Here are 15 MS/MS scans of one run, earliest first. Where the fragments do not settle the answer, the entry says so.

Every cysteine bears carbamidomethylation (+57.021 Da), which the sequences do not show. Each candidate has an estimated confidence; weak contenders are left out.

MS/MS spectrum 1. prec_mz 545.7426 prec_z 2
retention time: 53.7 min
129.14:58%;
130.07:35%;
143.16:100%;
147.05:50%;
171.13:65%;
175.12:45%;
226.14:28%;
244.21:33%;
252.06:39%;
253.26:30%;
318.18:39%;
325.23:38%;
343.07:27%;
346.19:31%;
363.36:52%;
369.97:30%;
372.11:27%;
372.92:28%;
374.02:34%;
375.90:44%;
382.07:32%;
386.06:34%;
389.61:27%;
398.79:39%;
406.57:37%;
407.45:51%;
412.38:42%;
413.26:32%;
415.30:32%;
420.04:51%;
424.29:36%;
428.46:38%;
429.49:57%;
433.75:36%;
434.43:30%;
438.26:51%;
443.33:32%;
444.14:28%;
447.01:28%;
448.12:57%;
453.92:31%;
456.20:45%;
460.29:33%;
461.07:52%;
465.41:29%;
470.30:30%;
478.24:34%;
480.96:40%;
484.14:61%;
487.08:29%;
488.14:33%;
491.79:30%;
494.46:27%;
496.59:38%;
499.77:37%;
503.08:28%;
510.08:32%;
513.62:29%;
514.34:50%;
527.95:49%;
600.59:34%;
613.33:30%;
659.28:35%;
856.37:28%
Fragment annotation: 175.12 = y1+, 363.36 = b3+, 244.21 = y2-H3PO4+, 496.59 = parent-H3PO4++
Assignment: KFSNGGASS(ph)R 0.55; or KFSNGGAS(ph)SR 0.10; or KFS(ph)NGGASSR 0.10; or none of these 0.25
Observed mass: 1089.471 Da

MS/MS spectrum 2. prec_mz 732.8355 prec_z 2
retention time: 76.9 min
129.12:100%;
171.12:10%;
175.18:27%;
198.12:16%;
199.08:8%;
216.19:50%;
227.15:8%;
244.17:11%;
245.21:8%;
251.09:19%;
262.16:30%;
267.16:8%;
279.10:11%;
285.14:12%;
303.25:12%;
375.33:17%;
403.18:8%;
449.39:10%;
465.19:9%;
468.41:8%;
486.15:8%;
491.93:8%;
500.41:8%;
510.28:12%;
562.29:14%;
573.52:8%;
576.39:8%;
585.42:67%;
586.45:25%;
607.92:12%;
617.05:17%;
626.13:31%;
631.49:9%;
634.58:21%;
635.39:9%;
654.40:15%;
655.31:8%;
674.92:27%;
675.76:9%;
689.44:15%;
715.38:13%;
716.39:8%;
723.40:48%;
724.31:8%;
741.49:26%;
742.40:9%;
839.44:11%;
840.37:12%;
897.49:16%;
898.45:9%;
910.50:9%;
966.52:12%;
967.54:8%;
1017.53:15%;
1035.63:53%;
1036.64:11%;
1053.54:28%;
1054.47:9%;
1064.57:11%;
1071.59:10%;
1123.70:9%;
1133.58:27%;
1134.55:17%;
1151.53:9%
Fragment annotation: 175.18 = y1+, 262.16 = y2+, 375.33 = y3+, 585.42 = y5+, 839.44 = y7+, 689.44 = y12++, 216.19 = b2+, 303.25 = b3+, 626.13 = b6+, 244.17 = y2-H2O+, 654.40 = y6-H3PO4+, 741.49 = y7-H3PO4+, 897.49 = y9-H3PO4+, 1064.57 = y10-H3PO4+, 1151.53 = y11-H3PO4+, 576.39 = y11-H3PO4++, 198.12 = b2-H2O+, 285.14 = b3-H2O+, 510.28 = b5-NH3+, 723.40 = parent-H2O++, 586.45 = y5+ isotope, 742.40 = y7-H3PO4+ isotope, 898.45 = y9-H3PO4+ isotope
Assignment: SKSS(ph)GVSS(ph)PLLSR 0.75; or SKSS(ph)GVS(ph)SPLLSR 0.15; or SKS(ph)SGVSS(ph)PLLSR 0.10
Observed mass: 1463.656 Da

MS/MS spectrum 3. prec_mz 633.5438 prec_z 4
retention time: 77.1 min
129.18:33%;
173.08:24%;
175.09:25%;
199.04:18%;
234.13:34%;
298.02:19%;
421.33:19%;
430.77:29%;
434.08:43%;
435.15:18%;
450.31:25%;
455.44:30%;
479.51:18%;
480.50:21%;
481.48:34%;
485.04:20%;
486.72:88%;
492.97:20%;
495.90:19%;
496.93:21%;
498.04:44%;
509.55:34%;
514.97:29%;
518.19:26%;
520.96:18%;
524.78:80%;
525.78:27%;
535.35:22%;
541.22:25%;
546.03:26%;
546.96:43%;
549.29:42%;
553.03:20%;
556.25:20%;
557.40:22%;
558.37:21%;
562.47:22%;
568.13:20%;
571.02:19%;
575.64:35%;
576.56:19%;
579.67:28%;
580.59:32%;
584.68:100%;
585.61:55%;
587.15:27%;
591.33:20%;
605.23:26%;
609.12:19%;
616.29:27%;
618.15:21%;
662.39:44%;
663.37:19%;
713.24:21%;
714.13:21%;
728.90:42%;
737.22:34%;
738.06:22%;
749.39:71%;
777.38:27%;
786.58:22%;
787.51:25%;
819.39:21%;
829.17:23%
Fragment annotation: 234.13 = y2+, 549.29 = y5+, 662.39 = y6+, 749.39 = y7+, 777.38 = y13++, 421.33 = b7++, 129.18 = a1+ or y1-H2O+, 609.12 = parent-H3PO4++++, 663.37 = y6+ isotope
Assignment: RGQLEEQHRSS(ph)S(ph)NLSLDSLSK 0.35; or RGQLEEQHRS(ph)S(ph)SNLSLDSLSK 0.30; or RGQLEEQHRS(ph)SS(ph)NLSLDSLSK 0.30
Observed mass: 2530.146 Da

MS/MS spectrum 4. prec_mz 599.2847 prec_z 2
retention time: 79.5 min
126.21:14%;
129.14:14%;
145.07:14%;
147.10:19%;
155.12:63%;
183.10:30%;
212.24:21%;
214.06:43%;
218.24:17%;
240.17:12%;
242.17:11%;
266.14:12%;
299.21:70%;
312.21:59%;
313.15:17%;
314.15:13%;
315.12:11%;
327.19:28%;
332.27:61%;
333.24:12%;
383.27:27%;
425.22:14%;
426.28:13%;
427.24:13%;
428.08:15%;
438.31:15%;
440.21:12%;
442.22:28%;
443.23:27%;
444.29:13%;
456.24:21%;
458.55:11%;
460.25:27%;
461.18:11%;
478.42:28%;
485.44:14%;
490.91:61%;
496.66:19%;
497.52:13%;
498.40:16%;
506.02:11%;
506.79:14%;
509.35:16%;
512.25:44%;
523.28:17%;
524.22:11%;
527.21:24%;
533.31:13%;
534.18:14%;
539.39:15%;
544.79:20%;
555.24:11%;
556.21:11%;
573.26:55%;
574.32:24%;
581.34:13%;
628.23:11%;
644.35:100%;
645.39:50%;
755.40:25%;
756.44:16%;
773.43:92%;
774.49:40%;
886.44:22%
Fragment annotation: 147.10 = y1+, 218.24 = y2+, 332.27 = y3+, 460.25 = y4+, 573.26 = y5+, 644.35 = y6+, 773.43 = y7+, 886.44 = y8+, 145.07 = b2+, 312.21 = b3+, 425.22 = b4+, 129.14 = y1-H2O+, 442.22 = y4-H2O+, 755.40 = y7-H2O+, 214.06 = b3-H3PO4+, 327.19 = b4-H3PO4+, 456.24 = b5-H3PO4+, 527.21 = b6-H3PO4+ or y9++, 461.18 = y4+ isotope, 574.32 = y5+ isotope, 645.39 = y6+ isotope, 774.49 = y7+ isotope
Assignment: SGS(ph)LEALQNAK 0.95
Mods: phosphorylation on S3; Formula: C46H81N14O21P; Observed mass: 1196.555 Da

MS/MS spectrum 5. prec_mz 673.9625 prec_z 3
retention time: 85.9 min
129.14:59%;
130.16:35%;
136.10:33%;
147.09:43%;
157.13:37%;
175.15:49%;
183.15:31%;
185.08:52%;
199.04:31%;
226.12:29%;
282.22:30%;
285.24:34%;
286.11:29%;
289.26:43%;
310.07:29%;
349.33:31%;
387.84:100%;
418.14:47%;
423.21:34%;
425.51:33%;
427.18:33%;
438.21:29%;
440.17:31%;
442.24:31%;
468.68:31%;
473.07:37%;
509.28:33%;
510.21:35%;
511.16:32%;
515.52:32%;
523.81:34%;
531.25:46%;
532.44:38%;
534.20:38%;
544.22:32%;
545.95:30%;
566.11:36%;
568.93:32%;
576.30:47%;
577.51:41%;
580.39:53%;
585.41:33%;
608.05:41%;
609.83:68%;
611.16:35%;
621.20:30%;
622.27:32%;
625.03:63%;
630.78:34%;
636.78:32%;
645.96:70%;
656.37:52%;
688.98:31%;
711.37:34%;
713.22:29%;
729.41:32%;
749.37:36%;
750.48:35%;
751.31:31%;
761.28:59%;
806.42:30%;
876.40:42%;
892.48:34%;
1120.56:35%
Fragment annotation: 175.15 = y1+, 289.26 = y2+, 418.14 = y3+, 531.25 = y4+, 761.28 = y6+, 876.40 = y7+, 1120.56 = y9+, 523.81 = b9-H3PO4++, 621.20 = b10-H2O++, 136.10 = imm Y
Assignment: KLSQYS(ph)IDEDDDIENR 0.45; or KLS(ph)QYSIDEDDDIENR 0.35; or KLSQY(ph)SIDEDDDIENR 0.15
Observed mass: 2018.866 Da

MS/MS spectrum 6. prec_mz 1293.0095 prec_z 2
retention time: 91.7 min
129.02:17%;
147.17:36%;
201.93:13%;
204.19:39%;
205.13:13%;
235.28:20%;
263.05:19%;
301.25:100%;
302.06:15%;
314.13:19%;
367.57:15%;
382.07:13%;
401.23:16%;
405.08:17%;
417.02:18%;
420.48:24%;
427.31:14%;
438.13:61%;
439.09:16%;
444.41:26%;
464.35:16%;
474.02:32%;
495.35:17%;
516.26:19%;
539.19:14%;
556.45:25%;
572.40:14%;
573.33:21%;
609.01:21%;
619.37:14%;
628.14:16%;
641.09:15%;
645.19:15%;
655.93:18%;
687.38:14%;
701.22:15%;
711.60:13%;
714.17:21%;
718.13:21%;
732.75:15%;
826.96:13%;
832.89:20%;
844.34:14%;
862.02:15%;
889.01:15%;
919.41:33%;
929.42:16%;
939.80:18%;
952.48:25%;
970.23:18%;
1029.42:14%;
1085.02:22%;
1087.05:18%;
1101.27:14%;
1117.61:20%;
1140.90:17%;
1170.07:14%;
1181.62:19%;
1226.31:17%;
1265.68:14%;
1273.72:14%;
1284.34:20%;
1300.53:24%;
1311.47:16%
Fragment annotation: 147.17 = y1+, 204.19 = y2+, 301.25 = y3+, 438.13 = y4+, 919.41 = y9+, 1181.62 = y11+, 655.93 = y12++, 439.09 = y4+ isotope
Assignment: DS(ph)SNSEDSEDEEM(ox)DGPTLLHPGK 0.25; or DSS(ph)NSEDSEDEEM(ox)DGPTLLHPGK 0.25; or DSSNSEDS(ph)EDEEM(ox)DGPTLLHPGK 0.20; or DSSNS(ph)EDSEDEEM(ox)DGPTLLHPGK 0.10
Observed mass: 2584.004 Da

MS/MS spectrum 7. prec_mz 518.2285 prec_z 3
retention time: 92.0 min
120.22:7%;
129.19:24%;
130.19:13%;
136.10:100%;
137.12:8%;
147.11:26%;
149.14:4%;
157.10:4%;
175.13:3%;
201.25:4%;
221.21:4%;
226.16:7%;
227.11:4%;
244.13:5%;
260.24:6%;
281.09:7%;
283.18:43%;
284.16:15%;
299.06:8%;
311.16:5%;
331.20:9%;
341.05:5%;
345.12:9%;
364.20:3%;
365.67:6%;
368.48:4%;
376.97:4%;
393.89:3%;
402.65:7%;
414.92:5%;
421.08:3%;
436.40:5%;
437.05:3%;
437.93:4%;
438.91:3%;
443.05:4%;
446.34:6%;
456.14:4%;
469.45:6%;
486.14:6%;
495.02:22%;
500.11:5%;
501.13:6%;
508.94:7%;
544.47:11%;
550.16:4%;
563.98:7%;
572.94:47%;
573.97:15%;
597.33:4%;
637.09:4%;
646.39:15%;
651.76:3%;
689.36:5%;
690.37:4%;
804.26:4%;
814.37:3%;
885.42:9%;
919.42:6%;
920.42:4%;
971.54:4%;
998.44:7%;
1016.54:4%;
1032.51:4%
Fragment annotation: 147.11 = y1+, 260.24 = y2+, 331.20 = y3+, 446.34 = y4+, 689.36 = y6+, 345.12 = y6++, 804.26 = y7+, 402.65 = y7++, 919.42 = y8+, 311.16 = b2+, 129.19 = y1-H2O+, 495.02 = y9-H3PO4++, 572.94 = y11-H3PO4++, 646.39 = y12-H3PO4++, 283.18 = a2+, 136.10 = imm Y, 920.42 = y8+ isotope
Assignment: YFGVS(ph)DDDKDAIK 0.99
Mods: phosphorylation on S5; Formula: C65H98N15O27P; Observed mass: 1551.664 Da

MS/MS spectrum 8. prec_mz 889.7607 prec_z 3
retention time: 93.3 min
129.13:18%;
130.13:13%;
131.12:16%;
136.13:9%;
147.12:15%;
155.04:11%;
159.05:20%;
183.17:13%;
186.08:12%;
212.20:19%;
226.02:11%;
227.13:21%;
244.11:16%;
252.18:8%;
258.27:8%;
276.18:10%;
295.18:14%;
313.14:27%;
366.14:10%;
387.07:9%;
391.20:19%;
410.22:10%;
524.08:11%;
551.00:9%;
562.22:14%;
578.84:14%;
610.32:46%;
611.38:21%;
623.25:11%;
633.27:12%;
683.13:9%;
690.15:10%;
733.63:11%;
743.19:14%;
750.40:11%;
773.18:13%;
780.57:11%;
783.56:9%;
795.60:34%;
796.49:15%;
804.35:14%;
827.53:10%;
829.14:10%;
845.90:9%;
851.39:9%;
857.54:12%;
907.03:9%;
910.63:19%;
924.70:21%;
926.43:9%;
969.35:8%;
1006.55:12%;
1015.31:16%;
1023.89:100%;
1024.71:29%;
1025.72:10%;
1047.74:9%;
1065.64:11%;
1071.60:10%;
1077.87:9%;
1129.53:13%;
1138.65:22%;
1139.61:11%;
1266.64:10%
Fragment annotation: 147.12 = y1+, 244.11 = y2+, 610.32 = y5+, 795.60 = y7+, 924.70 = y8+, 1138.65 = y10+, 1266.64 = y11+, 743.19 = y13++, 829.14 = y15++, 910.63 = y16++, 1129.53 = y20++, 159.05 = b2+, 1077.87 = b20++, 129.13 = y1-H2O+, 227.13 = y2-NH3+, 1006.55 = y9-NH3+, 212.20 = b3-H2O+, 313.14 = b4-H3PO4+, 410.22 = b5-H3PO4+, 750.40 = b8-H3PO4+, 578.84 = b12-H3PO4++, 131.12 = a2+, 1023.89 = y18++ or y9+, 857.54 = parent-H3PO4+++, 136.13 = imm Y, 611.38 = y5+ isotope, 796.49 = y7+ isotope, 1139.61 = y10+ isotope
Assignment: SAAT(ph)PNPEYGDAFQDVEGKPLRPK 0.95
Mods: phosphorylation on T4; Formula: C114H176N31O41P; Observed mass: 2666.260 Da

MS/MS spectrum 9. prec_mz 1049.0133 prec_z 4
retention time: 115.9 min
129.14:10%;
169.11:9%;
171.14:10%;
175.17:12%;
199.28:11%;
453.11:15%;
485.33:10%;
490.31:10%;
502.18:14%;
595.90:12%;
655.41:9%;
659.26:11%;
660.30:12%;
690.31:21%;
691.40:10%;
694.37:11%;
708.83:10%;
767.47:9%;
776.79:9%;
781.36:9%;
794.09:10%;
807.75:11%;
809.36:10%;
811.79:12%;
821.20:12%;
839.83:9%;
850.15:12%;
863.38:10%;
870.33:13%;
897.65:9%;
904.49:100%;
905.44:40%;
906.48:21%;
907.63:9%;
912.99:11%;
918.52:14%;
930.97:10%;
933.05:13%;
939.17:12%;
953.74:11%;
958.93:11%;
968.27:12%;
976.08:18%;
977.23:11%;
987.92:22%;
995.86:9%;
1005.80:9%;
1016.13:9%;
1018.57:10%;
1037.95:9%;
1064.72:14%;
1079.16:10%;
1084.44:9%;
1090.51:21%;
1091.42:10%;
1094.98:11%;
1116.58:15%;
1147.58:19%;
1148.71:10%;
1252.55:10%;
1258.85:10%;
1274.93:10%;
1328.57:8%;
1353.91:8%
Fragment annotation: 175.17 = y1+, 502.18 = y4+, 660.30 = y6+, 904.49 = y8+, 1090.51 = y10+, 1147.58 = y11+, 171.14 = b2+, 655.41 = b6+, 809.36 = b8+, 930.97 = y18-H3PO4++, 794.09 = b16-H3PO4++, 1018.57 = b20-H3PO4++, 905.44 = y8+ isotope, 1091.42 = y10+ isotope, 1148.71 = y11+ isotope
Assignment: AVITNRPGSVS(ph)PIKSPTSNFTTNTTQS(ph)VGSVPFSAPTER 0.15; or AVITNRPGSVS(ph)PIKSPTSNFTTNTT(ph)QSVGSVPFSAPTER 0.10; or AVITNRPGSVS(ph)PIKSPTSNFTT(ph)NTTQSVGSVPFSAPTER 0.10; or AVITNRPGSVS(ph)PIKSPTSNFTTNT(ph)TQSVGSVPFSAPTER 0.10; or none of these 0.55
Observed mass: 4192.024 Da

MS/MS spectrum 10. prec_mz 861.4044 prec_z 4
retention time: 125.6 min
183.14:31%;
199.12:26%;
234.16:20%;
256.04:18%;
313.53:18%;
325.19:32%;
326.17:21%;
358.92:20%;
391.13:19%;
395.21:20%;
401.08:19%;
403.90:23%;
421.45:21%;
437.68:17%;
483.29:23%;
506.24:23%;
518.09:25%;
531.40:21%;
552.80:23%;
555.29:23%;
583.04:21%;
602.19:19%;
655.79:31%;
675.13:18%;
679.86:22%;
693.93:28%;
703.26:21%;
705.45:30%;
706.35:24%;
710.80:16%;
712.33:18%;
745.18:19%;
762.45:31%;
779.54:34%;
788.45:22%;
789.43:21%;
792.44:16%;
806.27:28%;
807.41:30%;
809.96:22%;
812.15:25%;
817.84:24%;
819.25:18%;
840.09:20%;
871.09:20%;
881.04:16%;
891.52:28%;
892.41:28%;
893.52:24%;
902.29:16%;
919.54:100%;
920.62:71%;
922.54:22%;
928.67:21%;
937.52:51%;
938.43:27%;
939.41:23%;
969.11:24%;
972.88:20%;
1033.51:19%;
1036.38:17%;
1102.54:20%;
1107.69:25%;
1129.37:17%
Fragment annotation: 234.16 = y2+, 555.29 = y5+, 391.13 = b3+, 705.45 = b6+, 403.90 = b7++, 919.54 = b8+, 703.26 = y7-H3PO4+, 788.45 = b7-H2O+, 937.52 = y9-H3PO4+ or y18-H3PO4++, 920.62 = b8+ isotope
Assignment: RSFISNTLPLNIDSASESDNFVPHMDGS(ph)PSK 0.65; or RSFISNTLPLNIDSASESDNFVPHMDGSPS(ph)K 0.20
Observed mass: 3441.588 Da

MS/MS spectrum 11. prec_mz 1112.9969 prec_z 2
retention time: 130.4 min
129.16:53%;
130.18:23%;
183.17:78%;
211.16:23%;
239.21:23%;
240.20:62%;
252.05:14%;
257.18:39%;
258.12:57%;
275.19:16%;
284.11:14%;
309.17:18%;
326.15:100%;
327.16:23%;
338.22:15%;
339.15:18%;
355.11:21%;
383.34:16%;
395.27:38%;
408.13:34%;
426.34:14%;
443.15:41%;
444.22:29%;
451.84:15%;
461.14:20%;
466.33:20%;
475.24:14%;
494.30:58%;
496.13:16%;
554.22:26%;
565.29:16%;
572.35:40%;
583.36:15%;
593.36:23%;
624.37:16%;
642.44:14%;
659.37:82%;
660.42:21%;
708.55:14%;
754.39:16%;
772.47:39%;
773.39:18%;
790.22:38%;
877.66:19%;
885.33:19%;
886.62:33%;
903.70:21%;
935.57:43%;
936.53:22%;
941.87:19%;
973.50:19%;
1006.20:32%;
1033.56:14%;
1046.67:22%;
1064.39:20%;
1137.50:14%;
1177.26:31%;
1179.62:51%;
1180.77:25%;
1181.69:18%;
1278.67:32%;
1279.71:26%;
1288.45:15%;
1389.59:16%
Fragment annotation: 275.19 = y2+, 461.14 = y4+, 1033.56 = y8+, 258.12 = b2+, 355.11 = b3+, 583.36 = b5+, 129.16 = y1-H2O+, 257.18 = y2-H2O+, 659.37 = y6-H3PO4+, 772.47 = y7-H3PO4+, 1179.62 = y10-H3PO4+, 1278.67 = y11-H3PO4+, 240.20 = b2-H2O+, 338.22 = b3-NH3+, 565.29 = b5-H2O+, 877.66 = b15-H3PO4++, 935.57 = y8-H3PO4+ or y16-H3PO4++, 660.42 = y6-H3PO4+ isotope, 773.39 = y7-H3PO4+ isotope, 1180.77 = y10-H3PO4+ isotope, 1279.71 = y11-H3PO4+ isotope
Assignment: EKPIDS(ph)VVDEYLS(ph)ESVQK 0.75; or EKPIDS(ph)VVDEYLSES(ph)VQK 0.25
Observed mass: 2223.979 Da

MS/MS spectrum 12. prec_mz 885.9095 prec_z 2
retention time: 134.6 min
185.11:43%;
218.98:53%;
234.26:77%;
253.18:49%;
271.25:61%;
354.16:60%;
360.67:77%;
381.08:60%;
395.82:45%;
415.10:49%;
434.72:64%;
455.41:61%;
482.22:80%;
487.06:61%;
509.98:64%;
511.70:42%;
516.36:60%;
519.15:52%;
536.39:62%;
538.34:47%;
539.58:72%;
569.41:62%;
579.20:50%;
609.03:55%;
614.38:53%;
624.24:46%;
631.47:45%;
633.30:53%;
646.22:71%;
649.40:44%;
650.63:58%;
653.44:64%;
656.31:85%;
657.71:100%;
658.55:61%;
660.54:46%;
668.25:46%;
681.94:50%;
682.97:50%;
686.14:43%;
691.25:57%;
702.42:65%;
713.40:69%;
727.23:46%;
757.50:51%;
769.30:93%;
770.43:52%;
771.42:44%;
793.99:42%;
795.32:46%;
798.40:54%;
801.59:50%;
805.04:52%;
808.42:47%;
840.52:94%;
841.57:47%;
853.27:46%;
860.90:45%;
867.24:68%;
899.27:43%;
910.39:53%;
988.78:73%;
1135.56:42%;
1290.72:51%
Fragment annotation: 234.26 = y2+, 381.08 = y3+, 482.22 = y4+, 569.41 = y5+, 656.31 = y6+, 769.30 = y7+, 840.52 = y8+, 770.43 = y7+ isotope, 841.57 = y8+ isotope
Assignment: S(ph)NSTSNLFALSSTFSK 0.40; or SNSTS(ph)NLFALSSTFSK 0.25; or SNST(ph)SNLFALSSTFSK 0.25; or SNS(ph)TSNLFALSSTFSK 0.05
Observed mass: 1769.804 Da

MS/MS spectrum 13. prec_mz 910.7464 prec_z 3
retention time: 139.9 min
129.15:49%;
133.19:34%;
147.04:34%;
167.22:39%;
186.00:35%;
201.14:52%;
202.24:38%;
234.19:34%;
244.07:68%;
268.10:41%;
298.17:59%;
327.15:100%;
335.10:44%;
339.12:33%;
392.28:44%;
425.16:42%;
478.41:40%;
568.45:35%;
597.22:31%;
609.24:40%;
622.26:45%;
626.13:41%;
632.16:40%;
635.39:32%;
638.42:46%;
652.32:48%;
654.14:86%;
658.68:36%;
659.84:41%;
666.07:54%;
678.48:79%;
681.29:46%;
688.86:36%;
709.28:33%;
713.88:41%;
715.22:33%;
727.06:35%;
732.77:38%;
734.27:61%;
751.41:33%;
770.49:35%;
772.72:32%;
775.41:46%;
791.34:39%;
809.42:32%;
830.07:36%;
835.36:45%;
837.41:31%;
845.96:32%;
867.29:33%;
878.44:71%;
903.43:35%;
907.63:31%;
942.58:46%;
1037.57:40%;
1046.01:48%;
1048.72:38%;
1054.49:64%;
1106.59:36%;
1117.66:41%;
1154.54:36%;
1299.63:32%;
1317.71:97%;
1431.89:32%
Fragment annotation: 147.04 = y1+, 234.19 = y2+, 335.10 = y3+, 678.48 = y6+, 791.34 = y7+, 1106.59 = y10+, 1317.71 = y12+, 659.84 = y12++, 837.41 = y15++, 244.07 = b2+, 327.15 = b3-H2O+
Assignment: DQTDAS(ph)SASNNELPNDLSIITETSK 0.40; or DQT(ph)DASSASNNELPNDLSIITETSK 0.20; or DQTDASS(ph)ASNNELPNDLSIITETSK 0.20; or DQTDASSAS(ph)NNELPNDLSIITETSK 0.10
Observed mass: 2729.217 Da

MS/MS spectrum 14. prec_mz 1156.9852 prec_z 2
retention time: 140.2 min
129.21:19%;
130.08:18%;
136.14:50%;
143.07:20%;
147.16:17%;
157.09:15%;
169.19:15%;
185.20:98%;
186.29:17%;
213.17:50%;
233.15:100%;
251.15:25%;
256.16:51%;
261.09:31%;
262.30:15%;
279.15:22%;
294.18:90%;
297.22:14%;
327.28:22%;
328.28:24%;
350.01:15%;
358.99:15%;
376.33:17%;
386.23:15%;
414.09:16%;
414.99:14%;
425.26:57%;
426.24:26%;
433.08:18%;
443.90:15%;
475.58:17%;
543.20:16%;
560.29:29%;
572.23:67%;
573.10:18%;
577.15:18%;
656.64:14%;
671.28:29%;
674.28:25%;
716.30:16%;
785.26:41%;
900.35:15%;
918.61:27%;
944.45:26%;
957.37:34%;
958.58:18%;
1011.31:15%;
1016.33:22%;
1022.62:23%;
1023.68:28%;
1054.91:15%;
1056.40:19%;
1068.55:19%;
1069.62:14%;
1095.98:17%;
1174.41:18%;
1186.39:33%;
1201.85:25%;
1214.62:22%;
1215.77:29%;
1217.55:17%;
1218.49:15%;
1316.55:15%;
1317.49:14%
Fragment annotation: 147.16 = y1+, 294.18 = y2+, 572.23 = y4+, 671.28 = y5+, 785.26 = y6+, 900.35 = y7+, 957.37 = y8+, 1214.62 = y10+, 213.17 = b2+, 328.28 = b3+, 129.21 = y1-H2O+, 1068.55 = y9-NH3+, 185.20 = a2+, 560.29 = a5+, 674.28 = a7+, 425.26 = y3+ or b4+, 136.14 = imm Y, 573.10 = y4+ isotope, 1069.62 = y9-NH3+ isotope
Assignment: IVDPYGGS(ph)DDEQGDNVFMFK 0.85; or IVDPY(ph)GGSDDEQGDNVFMFK 0.10
Mods: phosphorylation on S8; Formula: C98H142N23O38PS; Observed mass: 2311.956 Da

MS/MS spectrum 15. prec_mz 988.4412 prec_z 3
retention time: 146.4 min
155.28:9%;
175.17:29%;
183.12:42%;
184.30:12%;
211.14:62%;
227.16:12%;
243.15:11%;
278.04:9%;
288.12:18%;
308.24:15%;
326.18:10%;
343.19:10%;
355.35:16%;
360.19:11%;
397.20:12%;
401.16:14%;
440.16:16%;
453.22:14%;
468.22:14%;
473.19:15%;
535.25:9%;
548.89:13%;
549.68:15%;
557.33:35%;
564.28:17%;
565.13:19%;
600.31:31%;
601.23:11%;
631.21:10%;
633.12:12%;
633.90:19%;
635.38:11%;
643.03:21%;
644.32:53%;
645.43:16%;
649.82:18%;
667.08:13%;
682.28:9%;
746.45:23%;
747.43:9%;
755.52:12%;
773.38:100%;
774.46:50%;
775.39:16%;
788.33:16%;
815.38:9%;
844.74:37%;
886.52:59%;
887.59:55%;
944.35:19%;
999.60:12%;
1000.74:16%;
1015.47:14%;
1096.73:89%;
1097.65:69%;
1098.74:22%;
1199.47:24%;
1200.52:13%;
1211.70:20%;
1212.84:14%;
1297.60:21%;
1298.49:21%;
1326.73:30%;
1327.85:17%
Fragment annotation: 175.17 = y1+, 288.12 = y2+, 401.16 = y3+, 557.33 = y5+, 644.32 = y6+, 773.38 = y7+, 886.52 = y8+, 999.60 = y9+, 1096.73 = y10+, 548.89 = y10++, 1211.70 = y11+, 1326.73 = y12+, 211.14 = b2+, 397.20 = b4+, 468.22 = b5+, 631.21 = b6+, 815.38 = b8-H3PO4+, 944.35 = b9-H3PO4+, 1015.47 = b10-H3PO4+, 183.12 = a2+, 645.43 = y6+ isotope, 774.46 = y7+ isotope, 1097.65 = y10+ isotope, 1212.84 = y11+ isotope, 1327.85 = y12+ isotope
Assignment: IPGEAYDS(ph)EAS(ph)DIEDDPLIESGVILR 0.99
Mods: phosphorylation on S8 and phosphorylation on S11; Formula: C121H193N29O53P2; Observed mass: 2962.302 Da

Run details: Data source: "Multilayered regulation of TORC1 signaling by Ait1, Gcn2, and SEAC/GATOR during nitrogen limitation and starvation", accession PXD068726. Source organism: Saccharomyces cerevisiae. The study examines how the TORC1 regulators Ait1, Gcn2 and SEAC/GATOR tune TORC1 signalling in budding yeast as cells shift from glutamine to proline medium and then to complete nitrogen starvation. Phosphoproteomics, with total protein measured from the enrichment flow-through, is compared across mutant strains and nitrogen conditions. Protease for the digest: trypsin. Measurements were performed with Orbitrap Fusion Lumos as the instrument. The fragment scans are low resolution (about ±0.5 m/z).